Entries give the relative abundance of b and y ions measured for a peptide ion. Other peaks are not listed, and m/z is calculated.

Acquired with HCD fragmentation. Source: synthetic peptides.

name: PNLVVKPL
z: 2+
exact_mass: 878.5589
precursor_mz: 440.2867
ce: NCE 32
productMz: [229.155, 212.103, 325.187, 357.250, 424.255, 456.318, 555.386, 668.471, 782.513, 374.739, 523.324, 132.102, 651.419]
I: [100, 67, 44, 24, 21, 13, 9, 8, 8, 7, 5, 4, 3]
label: ["y2", "b2", "b3", "y3", "b4", "y4", "y5", "y6", "y7", "b7++", "b5", "y1", "b6"]

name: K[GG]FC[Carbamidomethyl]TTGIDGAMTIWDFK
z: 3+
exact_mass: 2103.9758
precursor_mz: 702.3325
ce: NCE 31
productMz: [809.419, 940.460, 595.287, 1183.545, 294.181, 708.372, 409.208, 922.445, 1068.518, 1165.531, 147.113, 752.340, 390.214, 550.244, 1094.494, 1011.497, 547.750, 583.269, 651.292, 470.733, 1037.472, 519.240, 461.726]
I: [100, 66, 63, 40, 36, 36, 27, 26, 25, 25, 21, 16, 13, 12, 12, 11, 8, 8, 8, 7, 7, 6, 4]
label: ["y6", "y7", "y4", "y10", "y2", "y5", "y3", "b7", "y9", "b10", "y1", "b5", "b2", "b3", "b9", "y8", "b9++", "b10++", "b4", "y7++", "b8", "b8++", "b7++"]

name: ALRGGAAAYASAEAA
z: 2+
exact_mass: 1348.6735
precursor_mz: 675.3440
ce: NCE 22
productMz: [595.302, 630.820, 831.447, 989.516, 1189.596, 161.092, 495.262, 668.384, 902.484, 361.172, 519.241, 530.780, 1060.553, 451.746, 597.347, 682.304, 290.135, 526.310]
I: [100, 51, 11, 9, 9, 8, 8, 7, 5, 3, 3, 3, 3, 2, 2, 2, 1, 1]
label: ["b13++", "b14++", "b9", "b11", "b13", "y2", "b11++", "b8", "b10", "y4", "y6", "b12++", "b12", "b10++", "b7", "y7", "y3", "b6"]

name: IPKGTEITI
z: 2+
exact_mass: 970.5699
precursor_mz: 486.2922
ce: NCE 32
productMz: [626.351, 233.150, 132.102, 739.435, 858.493, 840.483, 211.144, 420.745, 761.440, 313.679, 339.239, 497.308, 396.261, 429.750, 249.158, 370.221]
I: [100, 80, 68, 57, 33, 29, 12, 10, 8, 4, 4, 4, 2, 2, 1, 1]
label: ["b6", "y2", "y1", "b7", "y8", "b8", "b2", "b8++", "y7", "b6++", "b3", "b5", "b4", "y8++", "b5++", "b7++"]

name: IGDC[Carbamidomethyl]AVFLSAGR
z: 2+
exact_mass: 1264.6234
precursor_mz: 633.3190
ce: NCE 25
productMz: [650.362, 749.430, 390.210, 820.468, 503.294, 1152.547, 517.208, 286.140, 616.276, 303.178, 446.170, 980.498, 763.344, 1095.525, 232.140, 171.113, 490.753, 876.428]
I: [100, 53, 41, 34, 31, 28, 19, 16, 16, 12, 12, 12, 9, 9, 6, 3, 3, 3]
label: ["y6", "y7", "y4", "y8", "y5", "y11", "b5", "b3", "b6", "y3", "b4", "y9", "b7", "y10", "y2", "b2", "y9++", "b8"]

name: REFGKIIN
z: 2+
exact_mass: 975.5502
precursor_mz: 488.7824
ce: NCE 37
productMz: [618.336, 731.420, 366.214, 490.241, 133.061, 246.145, 422.756, 433.219, 309.672, 286.151, 844.504]
I: [100, 39, 29, 28, 27, 16, 7, 5, 4, 2, 2]
label: ["b5", "b6", "b6++", "b4", "y1", "y2", "b7++", "b3", "b5++", "b2", "b7"]

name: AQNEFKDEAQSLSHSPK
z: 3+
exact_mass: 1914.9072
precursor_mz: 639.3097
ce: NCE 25
productMz: [858.913, 200.103, 737.370, 755.405, 555.289, 801.892, 331.198, 668.373]
I: [100, 50, 25, 25, 17, 17, 8, 8]
label: ["y15++", "b2", "y13++", "y7", "y5", "y14++", "y3", "y6"]

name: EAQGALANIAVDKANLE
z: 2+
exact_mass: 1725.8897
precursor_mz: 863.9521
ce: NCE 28
productMz: [859.452, 1157.616, 689.346, 457.204, 1086.579, 1270.700, 788.415, 329.146, 570.288, 261.145, 641.325, 868.452, 1398.759, 574.320, 972.536, 755.368, 386.167, 790.426, 201.087, 763.912, 375.187, 733.884, 1341.737, 1352.717, 1466.760, 148.060, 446.225, 676.862, 1038.558, 1281.680, 1153.585, 1526.817]
I: [100, 69, 63, 58, 55, 44, 42, 41, 38, 35, 34, 31, 30, 29, 29, 24, 15, 13, 12, 12, 11, 10, 10, 9, 8, 7, 6, 6, 6, 3, 1, 1]
label: ["y8", "y11", "y6", "b5", "y10", "y12", "y7", "b3", "b6", "y2", "b7", "b9", "y14", "y5", "y9", "b8", "b4", "b16++", "b2", "y15++", "y3", "b15++", "y13", "b14", "b15", "y1", "y4", "b14++", "b11", "b13", "b12", "y15"]

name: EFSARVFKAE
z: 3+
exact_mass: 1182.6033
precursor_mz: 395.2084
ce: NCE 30
productMz: [454.253, 410.737, 219.098, 148.060, 375.219, 347.193, 494.261, 527.788, 518.782, 593.329, 907.500]
I: [100, 32, 24, 23, 12, 8, 6, 6, 2, 2, 1]
label: ["y8++", "y7++", "y2", "y1", "y6++", "y3", "y4", "y9++", "b9++", "y5", "y8"]

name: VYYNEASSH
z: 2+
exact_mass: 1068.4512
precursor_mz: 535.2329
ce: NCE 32
productMz: [807.327, 644.263, 156.077, 263.139, 330.141, 243.109, 401.178, 970.390, 530.221, 201.093]
I: [100, 48, 38, 33, 30, 29, 24, 24, 16, 5]
label: ["y7", "y6", "y1", "b2", "y3", "y2", "y4", "y8", "y5", "y4++"]